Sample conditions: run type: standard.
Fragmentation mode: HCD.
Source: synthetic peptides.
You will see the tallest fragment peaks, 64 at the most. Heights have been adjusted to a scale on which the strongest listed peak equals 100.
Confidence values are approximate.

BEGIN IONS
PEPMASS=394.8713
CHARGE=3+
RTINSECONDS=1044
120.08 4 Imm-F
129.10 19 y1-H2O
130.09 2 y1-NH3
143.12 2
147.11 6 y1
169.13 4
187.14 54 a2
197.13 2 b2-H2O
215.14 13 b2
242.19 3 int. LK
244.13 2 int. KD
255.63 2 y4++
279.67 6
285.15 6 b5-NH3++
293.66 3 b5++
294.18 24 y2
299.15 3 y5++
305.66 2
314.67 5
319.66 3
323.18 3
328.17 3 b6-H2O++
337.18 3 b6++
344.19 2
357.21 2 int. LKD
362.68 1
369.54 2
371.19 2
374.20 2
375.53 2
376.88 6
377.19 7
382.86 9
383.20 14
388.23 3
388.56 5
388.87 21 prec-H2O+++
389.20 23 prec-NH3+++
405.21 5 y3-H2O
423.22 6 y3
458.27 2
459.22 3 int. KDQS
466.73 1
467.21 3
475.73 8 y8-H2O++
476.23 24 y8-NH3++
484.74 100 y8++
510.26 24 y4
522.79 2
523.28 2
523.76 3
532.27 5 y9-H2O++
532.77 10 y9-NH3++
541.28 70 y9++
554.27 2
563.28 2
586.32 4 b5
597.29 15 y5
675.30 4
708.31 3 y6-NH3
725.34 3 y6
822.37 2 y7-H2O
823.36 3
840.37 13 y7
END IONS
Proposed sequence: TLKDQSSEFK (very strong)
PTMs: none; Chemical formula: C51H83N13O19; Mass error: -0.6 ppm; Explained intensity: 83%; Measured neutral mass: 1181.592 Da; Residues whose order the peaks leave open: none